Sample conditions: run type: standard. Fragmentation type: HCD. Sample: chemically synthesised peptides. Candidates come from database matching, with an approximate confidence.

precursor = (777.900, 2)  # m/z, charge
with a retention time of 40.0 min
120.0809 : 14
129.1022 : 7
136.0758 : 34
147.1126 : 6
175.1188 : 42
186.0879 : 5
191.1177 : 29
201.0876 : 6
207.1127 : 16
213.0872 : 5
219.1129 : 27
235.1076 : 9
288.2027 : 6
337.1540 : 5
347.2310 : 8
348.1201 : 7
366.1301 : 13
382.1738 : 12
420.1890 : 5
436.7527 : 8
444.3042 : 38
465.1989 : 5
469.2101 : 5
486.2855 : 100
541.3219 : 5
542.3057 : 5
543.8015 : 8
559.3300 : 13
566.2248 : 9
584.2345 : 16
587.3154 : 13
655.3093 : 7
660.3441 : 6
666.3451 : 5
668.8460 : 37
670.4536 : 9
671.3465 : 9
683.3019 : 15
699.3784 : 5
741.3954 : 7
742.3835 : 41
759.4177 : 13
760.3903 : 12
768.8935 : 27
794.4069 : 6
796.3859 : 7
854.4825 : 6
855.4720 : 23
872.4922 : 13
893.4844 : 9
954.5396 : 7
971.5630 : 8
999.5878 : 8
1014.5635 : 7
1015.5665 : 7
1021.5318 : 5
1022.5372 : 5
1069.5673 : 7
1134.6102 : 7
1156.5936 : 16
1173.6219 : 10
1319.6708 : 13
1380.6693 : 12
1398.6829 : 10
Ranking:
1. AFYSDVIAEDLRR (confidence 0.99)
Modified residues: none
Formula: C69H107N19O22
Calculated mass: 1553.7838 Da
Explained intensity: 80%
Measured neutral mass: 1553.785 Da
Interpreted peaks: {"175.12": "y_1 +R", "444.30": "y_3 +LR", "559.33": "y_4 +D", "759.42": "y_6 +AE", "872.49": "y_7 +I", "436.75": "y_7 2+", "971.56": "y_8 +V", "486.29": "y_8 2+", "543.80": "y_9 2+ +D", "1173.62": "y_10 +S", "587.32": "y_10 2+", "668.85": "y_11 2+ +Y", "742.38": "y_12 2+ +F", "219.11": "b_2 +AF", "382.17": "b_3 +Y", "469.21": "b_4 +S", "584.23": "b_5 +D", "683.30": "b_6 +V", "796.39": "b_7 +I", "1380.67": "b_12", "541.32": "y_4-H2O", "542.31": "y_4-NH3", "671.35": "y_5-NH3", "741.40": "y_6-H2O", "854.48": "y_7-H2O", "855.47": "y_7-NH3", "954.54": "y_8-NH3", "1069.57": "y_9-NH3", "1156.59": "y_10-NH3", "1319.67": "y_11-NH3", "566.22": "b_5-H2O", "191.12": "a_2", "655.31": "a_6", "768.89": "prec-H2O 2+", "201.09": "internal AE", "348.12": "internal YSD-H2O", "366.13": "internal YSD", "465.20": "internal YSDV", "120.08": "imm F", "136.08": "imm Y"}